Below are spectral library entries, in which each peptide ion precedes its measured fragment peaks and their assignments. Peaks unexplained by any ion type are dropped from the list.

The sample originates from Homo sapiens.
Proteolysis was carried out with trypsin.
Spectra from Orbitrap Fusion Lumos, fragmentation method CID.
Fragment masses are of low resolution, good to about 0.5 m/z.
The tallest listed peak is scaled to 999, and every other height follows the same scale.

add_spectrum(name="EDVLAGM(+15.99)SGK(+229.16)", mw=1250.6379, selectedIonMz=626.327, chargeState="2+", mass=np.array([344.21, 376.36, 377.26, 398.31, 433.41, 439.30, 454.82, 457.29, 500.35, 504.36, 510.32, 520.45, 528.36, 567.31, 585.36, 617.39, 667.52, 714.46, 724.51, 732.44, 795.52, 819.46, 876.50, 908.58]), height=np.array([163, 289, 73, 64, 282, 171, 320, 112, 92, 116, 161, 510, 290, 80, 124, 257, 164, 94, 999, 178, 629, 91, 166, 119]), label=["b3", "y1", "y1 isotope", "y6²⁺", "y2", "b4-H2O", "y7²⁺", "b4", "a5", "y8²⁺", "b5-H2O", "y3", "b5", "b6-H2O", "b6", "precursor-H2O²⁺", "y4", "b7-H2O", "y5", "b7", "y6", "b8", "b9", "y7"])
Confidence: almost certain

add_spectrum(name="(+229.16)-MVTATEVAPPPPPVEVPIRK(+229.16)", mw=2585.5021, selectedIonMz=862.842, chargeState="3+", mass=np.array([361.32, 376.27, 561.31, 632.52, 681.29, 729.75, 733.49, 778.03, 813.94, 841.86, 844.59, 845.48, 846.46, 854.13, 961.56, 962.54, 1032.65, 1033.62, 1129.67, 1263.95, 1264.89, 1360.92, 1361.95, 1457.99]), height=np.array([175, 58, 44, 200, 999, 450, 71, 768, 289, 187, 93, 376, 174, 59, 245, 134, 902, 641, 48, 74, 59, 84, 69, 84]), label=["b1", "y1", "b3", "b4 or y9²⁺", "y10²⁺", "y11²⁺", "b5", "y12²⁺", "y13²⁺", "y5", "b6-H2O", "b6-NH3", "b6-NH3 isotope", "y14-H2O²⁺", "b7", "b7 isotope", "b8", "b8 isotope", "b9", "y9", "y9 isotope", "y10", "y10 isotope", "y11"])
Confidence: almost certain

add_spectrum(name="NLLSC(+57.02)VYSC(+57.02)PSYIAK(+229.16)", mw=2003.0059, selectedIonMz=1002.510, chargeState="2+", mass=np.array([341.22, 376.30, 447.30, 560.43, 670.31, 687.44, 723.54, 788.87, 810.48, 832.48, 833.47, 850.52, 907.63, 919.47, 920.42, 937.54, 1067.63, 1079.49, 1097.50, 1154.64, 1281.64, 1299.85, 1317.75, 1318.78, 1416.83, 1426.75, 1444.76, 1539.73, 1557.79, 1576.80, 1628.74, 1663.86]), height=np.array([28, 82, 118, 106, 38, 89, 34, 28, 39, 80, 98, 98, 999, 23, 75, 126, 386, 153, 160, 557, 27, 29, 589, 32, 119, 50, 50, 40, 120, 80, 66, 129]), label=["b3", "y1", "y2", "y3", "b6-NH3", "b6", "y4", "y11²⁺", "y5", "b7-H2O or y12²⁺", "b7-NH3", "b7", "y6", "b8-H2O", "b8-NH3", "b8", "y7", "b9-H2O", "b9", "y8", "b11", "y9-H2O", "y9", "y9 isotope", "y10", "b12-H2O", "b12", "b13-H2O", "b13", "y11", "b14", "y12"])
Confidence: almost certain